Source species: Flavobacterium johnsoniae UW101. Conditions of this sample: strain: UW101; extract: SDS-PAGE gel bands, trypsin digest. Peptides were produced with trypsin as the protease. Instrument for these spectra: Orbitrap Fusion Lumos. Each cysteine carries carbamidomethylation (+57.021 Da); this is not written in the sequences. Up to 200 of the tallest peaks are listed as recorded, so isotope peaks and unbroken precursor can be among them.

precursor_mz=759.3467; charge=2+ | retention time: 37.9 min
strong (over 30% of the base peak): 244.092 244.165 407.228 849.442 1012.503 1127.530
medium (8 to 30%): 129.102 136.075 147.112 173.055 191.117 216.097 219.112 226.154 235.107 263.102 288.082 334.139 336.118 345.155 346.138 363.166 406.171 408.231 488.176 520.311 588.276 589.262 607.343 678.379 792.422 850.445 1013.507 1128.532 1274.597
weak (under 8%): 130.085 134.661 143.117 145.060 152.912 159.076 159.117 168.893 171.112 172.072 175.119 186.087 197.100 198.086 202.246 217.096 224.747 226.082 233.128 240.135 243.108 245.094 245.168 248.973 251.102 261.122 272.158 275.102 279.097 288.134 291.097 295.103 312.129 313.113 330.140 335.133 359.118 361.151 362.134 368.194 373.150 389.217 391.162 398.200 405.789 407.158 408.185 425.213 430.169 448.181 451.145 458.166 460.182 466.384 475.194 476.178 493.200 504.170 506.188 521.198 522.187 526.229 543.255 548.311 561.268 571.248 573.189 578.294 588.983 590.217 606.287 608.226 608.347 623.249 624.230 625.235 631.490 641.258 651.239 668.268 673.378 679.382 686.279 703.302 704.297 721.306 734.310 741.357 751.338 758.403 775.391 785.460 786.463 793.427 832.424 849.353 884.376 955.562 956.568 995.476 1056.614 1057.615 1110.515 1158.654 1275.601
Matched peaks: 147.11 -> y1; 244.17 -> y2; 407.23 -> y3; 520.31 -> y4; 607.34 -> y5; 678.38 -> y6; 792.42 -> y7; 849.44 -> y8; 1012.50 -> y9; 1127.53 -> y10; 1274.60 -> y11; 173.06 -> b2; 244.09 -> b3; 391.16 -> b4; 506.19 -> b5; 129.10 -> y1-H2O; 130.09 -> y1-NH3; 226.15 -> y2-H2O; 389.22 -> y3-H2O; 775.39 -> y7-NH3; 832.42 -> y8-NH3; 995.48 -> y9-NH3; 1110.52 -> y10-NH3; 226.08 -> b3-H2O; 373.15 -> b4-H2O; 488.18 -> b5-H2O; 651.24 -> b6-H2O; 145.06 -> a2; 216.10 -> a3; 363.17 -> a4; 159.08 -> internal AS; 172.07 -> internal GN; 186.09 -> internal NA; 191.12 -> internal AF-CO; 219.11 -> internal AF; 233.13 -> internal YP-CO; 235.11 -> internal FD-CO; 243.11 -> internal GNA; 251.10 -> internal DY-CO; 261.12 -> internal YP; 263.10 -> internal FD; 272.16 -> internal ASI; 279.10 -> internal DY; 330.14 -> internal GNAS; 334.14 -> internal DAF; 335.13 -> internal YGN; 336.12 -> internal DYG; 406.17 -> internal YGNA; 136.08 -> imm Y; 245.09 -> b3+i; 245.17 -> y2+i; 408.23 -> y3+i; 608.35 -> y5+i; 679.38 -> y6+i; 793.43 -> y7+i; 850.45 -> y8+i; 1013.51 -> y9+i; 1128.53 -> y10+i; 1275.60 -> y11+i
Hits: {"GDAFDYGNASIYPK": "99%"}
Monoisotopic mass: 1516.6834 Da
Error: -3.0 ppm
Share of listed intensity explained: 71%
Cleavages seen: 12 of 13
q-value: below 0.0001
From protein: beta-N-acetylhexosaminidase (Fjoh_4808, A5FAG5)
Residues: 793-806
Neutral mass: 1516.679 Da
Residues whose order the peaks leave open: G1-D2